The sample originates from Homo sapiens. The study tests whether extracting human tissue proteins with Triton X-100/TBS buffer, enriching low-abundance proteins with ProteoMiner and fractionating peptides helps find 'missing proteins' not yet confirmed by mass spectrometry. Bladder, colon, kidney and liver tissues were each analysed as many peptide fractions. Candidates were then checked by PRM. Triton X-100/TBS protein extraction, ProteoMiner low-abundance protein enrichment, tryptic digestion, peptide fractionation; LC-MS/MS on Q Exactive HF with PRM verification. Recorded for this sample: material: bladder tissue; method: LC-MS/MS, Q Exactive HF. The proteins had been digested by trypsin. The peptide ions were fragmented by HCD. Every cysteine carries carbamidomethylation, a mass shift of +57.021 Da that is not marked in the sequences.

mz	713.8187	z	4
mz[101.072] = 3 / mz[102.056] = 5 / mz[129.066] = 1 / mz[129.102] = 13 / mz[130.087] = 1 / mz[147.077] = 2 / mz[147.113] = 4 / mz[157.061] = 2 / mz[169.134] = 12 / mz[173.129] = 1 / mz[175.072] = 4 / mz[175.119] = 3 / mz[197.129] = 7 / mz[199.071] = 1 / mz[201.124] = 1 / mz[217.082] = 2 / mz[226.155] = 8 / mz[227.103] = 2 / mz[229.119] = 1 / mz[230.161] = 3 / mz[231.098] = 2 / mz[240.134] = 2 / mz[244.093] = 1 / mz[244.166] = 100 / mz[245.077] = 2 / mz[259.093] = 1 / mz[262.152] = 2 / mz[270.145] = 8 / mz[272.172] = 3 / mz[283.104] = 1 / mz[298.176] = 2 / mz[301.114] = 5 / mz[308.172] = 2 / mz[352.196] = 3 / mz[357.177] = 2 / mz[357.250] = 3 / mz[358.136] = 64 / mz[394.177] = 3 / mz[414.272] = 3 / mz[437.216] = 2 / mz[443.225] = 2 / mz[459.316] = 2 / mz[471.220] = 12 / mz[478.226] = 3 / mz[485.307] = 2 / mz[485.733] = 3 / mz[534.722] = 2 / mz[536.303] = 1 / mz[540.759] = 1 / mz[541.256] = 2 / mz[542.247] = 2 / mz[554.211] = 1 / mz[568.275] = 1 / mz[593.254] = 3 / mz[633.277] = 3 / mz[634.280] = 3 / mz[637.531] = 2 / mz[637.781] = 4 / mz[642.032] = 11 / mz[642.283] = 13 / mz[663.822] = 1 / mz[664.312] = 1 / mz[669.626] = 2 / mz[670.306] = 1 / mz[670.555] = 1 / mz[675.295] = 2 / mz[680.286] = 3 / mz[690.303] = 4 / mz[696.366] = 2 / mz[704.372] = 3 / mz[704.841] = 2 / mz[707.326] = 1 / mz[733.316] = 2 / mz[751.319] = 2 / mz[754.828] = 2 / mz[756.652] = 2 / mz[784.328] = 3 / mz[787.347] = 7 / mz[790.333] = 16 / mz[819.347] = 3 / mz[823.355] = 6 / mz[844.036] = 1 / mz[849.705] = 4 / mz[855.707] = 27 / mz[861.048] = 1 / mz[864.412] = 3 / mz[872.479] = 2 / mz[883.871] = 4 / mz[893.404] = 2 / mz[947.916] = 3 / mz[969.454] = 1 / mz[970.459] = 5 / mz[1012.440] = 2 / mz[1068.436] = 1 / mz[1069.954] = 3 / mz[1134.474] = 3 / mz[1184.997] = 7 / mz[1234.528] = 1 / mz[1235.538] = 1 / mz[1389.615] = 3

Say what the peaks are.
175.12 = y1 +R, 459.32 = y3 +KR, 230.16 = y3(2+), 352.20 = y5(2+) +ED, 690.30 = y11(2+), 754.83 = y12(2+) +E, 819.35 = y13(2+) +E, 883.87 = y14(2+) +E, 947.92 = y15(2+) +K, 1012.44 = y16(2+) +E, 675.30 = y16(3+), 1069.95 = y17(2+) +D, 1134.47 = y18(2+) +E, 756.65 = y18(3+), 1185.00 = y19(2+) +T, 790.33 = y19(3+), 1234.53 = y20(2+) +V, 823.36 = y20(3+), 855.71 = y21(3+) +P, 642.03 = y21(4+), 893.40 = y22(3+) +L, 670.31 = y22(4+), 175.07 = b2 +SS, 637.78 = y10-H2O(2+), 157.06 = b2-H2O, 270.15 = b3-H2O, 147.08 = a2, 298.18 = internal SLP, 542.25 = internal PVTED, 102.06 = Imm-E, 642.28 = y21(4+) 13C, 670.56 = y22(4+) 13C

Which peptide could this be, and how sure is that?
  SSLPVTEDEKEEESSEEEDEDKRR	99%